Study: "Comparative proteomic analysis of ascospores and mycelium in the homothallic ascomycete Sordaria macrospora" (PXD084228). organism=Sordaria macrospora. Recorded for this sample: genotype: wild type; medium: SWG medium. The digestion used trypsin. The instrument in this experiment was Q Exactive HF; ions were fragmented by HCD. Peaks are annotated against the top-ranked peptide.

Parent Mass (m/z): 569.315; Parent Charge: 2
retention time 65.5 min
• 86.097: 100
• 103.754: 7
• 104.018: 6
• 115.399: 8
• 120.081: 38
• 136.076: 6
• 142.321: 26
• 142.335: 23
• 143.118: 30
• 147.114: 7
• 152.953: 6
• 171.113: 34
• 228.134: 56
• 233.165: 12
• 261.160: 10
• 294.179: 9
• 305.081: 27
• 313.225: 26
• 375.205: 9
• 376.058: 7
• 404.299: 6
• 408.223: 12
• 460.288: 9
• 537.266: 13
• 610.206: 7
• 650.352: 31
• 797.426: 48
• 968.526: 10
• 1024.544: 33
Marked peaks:
  147.114 y1
  294.179 y2
  408.223 y3
  537.266 y4
  650.352 y5
  797.426 y6
  1024.544 y9
  171.113 b2
  228.134 b3
  143.118 a2
  233.165 internal LF-28
  261.160 internal LF
  375.205 internal GGLF
  86.097 imm L/I
  120.081 imm F
Top hit: LGGLFLENFK
Reliability: high, 99%
Modified residues: none | Elemental formula: C55H84N12O14 | Backbone bonds with an ion: 9 of 9 | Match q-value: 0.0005 | Protein: Phosphoenolpyruvate carboxykinase (ATP) (SMACR_00695, A0A8S8ZZC0) | Taxon: Sordaria macrospora | Order not fixed by the main ion series: none